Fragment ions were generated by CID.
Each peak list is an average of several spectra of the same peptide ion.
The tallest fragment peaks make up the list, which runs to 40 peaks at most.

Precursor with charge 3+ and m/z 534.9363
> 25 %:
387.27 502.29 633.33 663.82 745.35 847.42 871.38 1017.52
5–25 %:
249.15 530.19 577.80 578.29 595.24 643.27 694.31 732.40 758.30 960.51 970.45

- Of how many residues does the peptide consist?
  14 amino acid residues.

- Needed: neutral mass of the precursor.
  1601.787 Da, which is the difference m/z − 1.00728 multiplied by 3.

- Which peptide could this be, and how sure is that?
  {"LYGDHGLDVMDVLR": "99%"}

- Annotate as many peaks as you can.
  [(387.27, "y3 +VLR"), (502.29, "y4 +D"), (633.33, "y5 +M"), (732.40, "y6 +V"), (847.42, "y7 +D"), (960.51, "y8 +L"), (1017.52, "y9 +G"), (577.80, "y10^2 +H"), (663.82, "y12^2 +GD"), (745.35, "y13^2 +Y"), (643.27, "b6"), (871.38, "b8 +LD"), (970.45, "b9 +V"), (249.15, "a2"), (578.29, "y10^2 13C")]

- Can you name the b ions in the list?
  b6, b8 and b9.

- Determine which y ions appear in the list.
  y3, y4, y5, y6, y7, y8, y9, y10, y12 and y13.